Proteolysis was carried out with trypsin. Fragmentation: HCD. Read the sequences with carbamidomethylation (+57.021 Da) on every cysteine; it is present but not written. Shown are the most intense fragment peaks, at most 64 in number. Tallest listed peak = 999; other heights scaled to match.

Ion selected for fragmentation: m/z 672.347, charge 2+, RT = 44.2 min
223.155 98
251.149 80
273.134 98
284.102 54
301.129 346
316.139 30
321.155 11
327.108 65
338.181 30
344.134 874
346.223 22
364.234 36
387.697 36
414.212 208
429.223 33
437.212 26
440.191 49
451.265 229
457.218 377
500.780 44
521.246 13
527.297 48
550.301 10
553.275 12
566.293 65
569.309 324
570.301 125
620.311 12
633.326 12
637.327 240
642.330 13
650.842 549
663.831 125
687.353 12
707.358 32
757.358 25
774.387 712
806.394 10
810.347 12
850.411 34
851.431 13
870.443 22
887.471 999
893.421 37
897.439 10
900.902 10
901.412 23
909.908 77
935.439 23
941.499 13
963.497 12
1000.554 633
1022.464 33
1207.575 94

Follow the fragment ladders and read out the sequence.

For precursor m/z 672.347 and charge 2+: neutral mass 1342.679 Da.

y ions: C-terminus first, starting mass water plus a proton (19.018):
y2 338.181: +319.163 = possibly R + Y
y3 451.265: +113.084 = L/I
y4 566.293: +115.028 = D
y5 637.327: +71.034 = A
y6 774.387: +137.060 = H
y7 887.471: +113.084 = L/I
y8 1000.554: +113.083 = L/I
Remaining mass between the last y ion and MH+: 343.13 = an unresolved gap

b series, N-terminal residue first, counted from a proton (1.007):
b 344.134: +343.127 = an unresolved gap
b 457.218: +113.084 = L/I
b 570.301: +113.083 = L/I
b 707.358: +137.057 = H
b 893.421: +186.063 = possibly W, or A + D, or E + G
Difference between MH+ less water and the last b ion: 432.26 = an unresolved gap

Reading, N- to C-terminus: <343.127>LLHADL<319.163> (unresolved stretches are given as masses). Read L as L or I.

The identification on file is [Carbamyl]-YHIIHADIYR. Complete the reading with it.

The gap of 343.127 is [Carbamyl]-YH, calculated 343.128.
The gap of 319.163 is YR, calculated 319.164.
Whole peptide: calculated 1342.678 Da, measured 1342.679.

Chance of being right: 0.99
Peak assignments: 338.18 is y2 | 451.27 is y3 | 566.29 is y4 | 637.33 is y5 | 774.39 is y6 | 387.70 is y6^2 | 887.47 is y7 | 1000.55 is y8 | 500.78 is y8^2 | 569.31 is y9^2 | 344.13 is b2 | 457.22 is b3 | 570.30 is b4 | 707.36 is b5 | 893.42 is b7 | 321.16 is y2-NH3 | 757.36 is y6-NH3 | 870.44 is y7-NH3 | 316.14 is a2 | 429.22 is a3 | 663.83 is parent-NH3^2 | 223.16 is int HI-CO | 251.15 is int HI | 364.23 is int HII | 437.21 is int IHAD